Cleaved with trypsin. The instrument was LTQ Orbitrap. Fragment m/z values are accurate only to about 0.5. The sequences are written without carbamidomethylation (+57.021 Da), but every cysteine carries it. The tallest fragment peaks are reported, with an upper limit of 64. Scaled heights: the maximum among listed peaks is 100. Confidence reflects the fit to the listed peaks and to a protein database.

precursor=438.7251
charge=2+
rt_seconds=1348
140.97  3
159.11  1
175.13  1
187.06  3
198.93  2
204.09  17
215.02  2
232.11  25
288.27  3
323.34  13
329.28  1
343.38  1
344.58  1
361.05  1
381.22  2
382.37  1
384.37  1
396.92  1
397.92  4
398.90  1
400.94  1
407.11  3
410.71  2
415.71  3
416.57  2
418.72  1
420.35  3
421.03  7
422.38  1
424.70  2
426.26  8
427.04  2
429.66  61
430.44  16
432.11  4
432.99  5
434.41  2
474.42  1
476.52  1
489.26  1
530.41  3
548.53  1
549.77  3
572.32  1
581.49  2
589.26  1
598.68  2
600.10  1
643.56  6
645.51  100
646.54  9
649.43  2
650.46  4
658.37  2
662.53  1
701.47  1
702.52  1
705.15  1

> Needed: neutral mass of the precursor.
875.436 Da; that is (m/z − 1.00728) times 2.

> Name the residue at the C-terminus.
That is arginine (R).

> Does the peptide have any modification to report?
Yes, it is modified: oxidation on M5.

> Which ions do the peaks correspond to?
a2 (204.09), b2 (232.11), y2 (288.27), y5(2+) (323.34), p-H2O(2+) (429.66), y4-H2O (530.41), y5 (645.51), y5 iso1 (646.54)

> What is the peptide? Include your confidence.
CAPLM[+15.9949]LR, probable, 85% / something else, outside chance, 15%

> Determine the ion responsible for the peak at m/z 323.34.
The ion at m/z 323.34 is y5(2+), corresponding to the last 5 residues (PLMLR), charge 2+.

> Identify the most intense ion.
Identity of m/z 645.51: y5 - the last 5 residues (PLMLR), charge 1+.

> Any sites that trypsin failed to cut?
No site was missed.

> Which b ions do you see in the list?
b2.